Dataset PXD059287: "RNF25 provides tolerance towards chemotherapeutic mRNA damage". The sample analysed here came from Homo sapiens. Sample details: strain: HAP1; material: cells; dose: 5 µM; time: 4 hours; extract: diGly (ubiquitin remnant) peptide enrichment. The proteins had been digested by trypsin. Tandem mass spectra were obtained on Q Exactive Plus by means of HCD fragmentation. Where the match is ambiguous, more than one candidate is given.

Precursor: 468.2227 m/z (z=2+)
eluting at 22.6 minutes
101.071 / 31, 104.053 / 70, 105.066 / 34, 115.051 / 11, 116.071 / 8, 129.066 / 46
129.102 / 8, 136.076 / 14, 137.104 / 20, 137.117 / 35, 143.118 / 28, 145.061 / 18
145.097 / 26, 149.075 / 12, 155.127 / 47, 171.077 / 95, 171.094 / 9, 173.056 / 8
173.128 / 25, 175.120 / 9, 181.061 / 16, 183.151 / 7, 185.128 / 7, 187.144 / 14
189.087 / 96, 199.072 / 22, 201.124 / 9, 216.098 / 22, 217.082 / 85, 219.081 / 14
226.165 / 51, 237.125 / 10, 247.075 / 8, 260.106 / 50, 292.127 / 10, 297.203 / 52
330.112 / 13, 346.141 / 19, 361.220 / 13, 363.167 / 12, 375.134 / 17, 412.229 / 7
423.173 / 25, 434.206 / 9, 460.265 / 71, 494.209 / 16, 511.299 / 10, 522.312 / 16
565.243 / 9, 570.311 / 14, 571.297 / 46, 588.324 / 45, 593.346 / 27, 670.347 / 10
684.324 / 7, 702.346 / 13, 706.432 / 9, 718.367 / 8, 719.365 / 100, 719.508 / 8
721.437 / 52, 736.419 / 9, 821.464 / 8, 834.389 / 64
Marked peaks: 155.13 (y1+) | 226.17 (y2+) | 297.20 (y3+) | 460.27 (y4+) | 588.32 (y5+) | 719.37 (y6+) | 834.39 (y7+) | 217.08 (b2+) | 137.12 (y1-H2O+) | 571.30 (y5-NH3+) | 199.07 (b2-H2O+) | 330.11 (b3-H2O+) | 189.09 (a2+) | 219.08 (int DM-CO) | 247.08 (int DM) | 260.11 (int MQ) | 292.13 (int QY) | 363.17 (int QYA) | 375.13 (int DMQ) | 423.17 (int MQY) | 434.21 (int QYAA) | 494.21 (int MQYA) | 101.07 (Imm-Q) | 104.05 (Imm-M) | 136.08 (Imm-Y)
Peptide call: TDMQYAAK[Label:13C(6)15N(2)] - 0.99
Theoretical neutral mass: 934.4310 Da
Error: -0.1 ppm
Backbone bonds with an ion: 7 of 7
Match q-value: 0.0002
Protein match: DnaJ homolog subfamily B member 14 (DNAJB14, Q8TBM8)
Measured neutral mass: 934.431 Da